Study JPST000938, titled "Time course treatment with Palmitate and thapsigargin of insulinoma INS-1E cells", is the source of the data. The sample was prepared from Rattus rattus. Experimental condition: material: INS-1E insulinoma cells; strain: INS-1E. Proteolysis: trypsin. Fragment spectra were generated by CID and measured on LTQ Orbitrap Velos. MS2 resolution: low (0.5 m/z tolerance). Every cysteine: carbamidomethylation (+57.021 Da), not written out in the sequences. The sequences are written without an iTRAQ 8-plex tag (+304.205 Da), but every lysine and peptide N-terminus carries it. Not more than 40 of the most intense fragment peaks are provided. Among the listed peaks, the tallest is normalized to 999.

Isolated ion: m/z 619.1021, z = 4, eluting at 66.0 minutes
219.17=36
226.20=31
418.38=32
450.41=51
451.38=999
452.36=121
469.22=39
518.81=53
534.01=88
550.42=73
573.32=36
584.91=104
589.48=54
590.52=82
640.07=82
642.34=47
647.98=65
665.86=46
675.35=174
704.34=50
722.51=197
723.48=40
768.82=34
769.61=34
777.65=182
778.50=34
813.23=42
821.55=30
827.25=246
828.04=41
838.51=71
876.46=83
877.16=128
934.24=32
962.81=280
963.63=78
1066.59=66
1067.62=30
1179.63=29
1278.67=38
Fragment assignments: 451.38 -> y1 | 962.81 -> b15^2 | 827.25 -> b12^2 | 722.51 -> y4 | 777.65 -> b11^2 | 452.36 -> y1 isotope | 534.01 -> b7^2 | 876.46 -> b13^2 | 590.52 -> b8^2 | 640.07 -> b9^2 | 550.42 -> y2 | 838.51 -> b5 | 1066.59 -> b7 | 647.98 -> y9^2 | 723.48 -> y4 isotope | 1278.67 -> b9 | 934.24 -> b14^2 | 418.38 -> b1 | 226.20 -> y1^2 | 821.55 -> y5 | 1179.63 -> b8
Best candidate: LGFSEVELVQM(ox)VVDGVK - secure, 99%
Modifications: oxidation on M11
Molecular formula: C97[13C]14H185N25[15N]2O33S
Calculated mass: 2472.3759 Da
Explained intensity: 72%
Bonds covered: 11 of 16
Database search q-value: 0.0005